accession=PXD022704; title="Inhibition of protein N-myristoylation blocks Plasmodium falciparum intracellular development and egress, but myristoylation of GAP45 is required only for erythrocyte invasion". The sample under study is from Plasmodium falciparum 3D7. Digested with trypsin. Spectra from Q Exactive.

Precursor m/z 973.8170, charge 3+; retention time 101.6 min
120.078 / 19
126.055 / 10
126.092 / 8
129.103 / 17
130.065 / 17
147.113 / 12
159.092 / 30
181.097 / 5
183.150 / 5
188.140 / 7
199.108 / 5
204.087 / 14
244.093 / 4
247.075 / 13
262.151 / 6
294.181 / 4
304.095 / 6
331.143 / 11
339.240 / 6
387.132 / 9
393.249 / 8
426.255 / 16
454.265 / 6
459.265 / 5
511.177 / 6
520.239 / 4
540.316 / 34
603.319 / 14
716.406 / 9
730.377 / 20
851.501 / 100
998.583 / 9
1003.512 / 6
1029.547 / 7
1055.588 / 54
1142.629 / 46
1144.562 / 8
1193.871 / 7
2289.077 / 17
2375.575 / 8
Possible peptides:
1. MDGTLNETPIKDFEWSGFPTIFFVK (confidence 0.90)
Monoisotopic mass: 2918.4201 Da; Share of listed intensity explained: 73%; Backbone bonds with an ion: 10 of 24; Protein: Protein disulfide-isomerase (PF3D7_0827900, C0H4Y6); Protein's organism: Plasmodium falciparum; Stretches of unproven order: M1-D2, T4-T8, P9-W15, P19-I21, F23-V24
Ion assignments: y1-H2O at 129.103, y1 at 147.113, immonium W at 159.092, int(TP-H2O) at 181.097, int(TP) at 199.108, int(NE) at 244.093, b2 at 247.075, y4-NH3^2 at 262.151, b3 at 304.095, int(WSG) at 331.143, int(PIK) at 339.240, b4-H2O at 387.132, y3 at 393.249, y7^2 at 426.255, int(PIKD) at 454.265, int(KDFE) at 520.239, y4 at 540.316, int(PIKDFE) at 730.377, y7 at 851.501, y8 at 998.583, y17^2 at 1029.547, y9 at 1055.588, y10 at 1142.629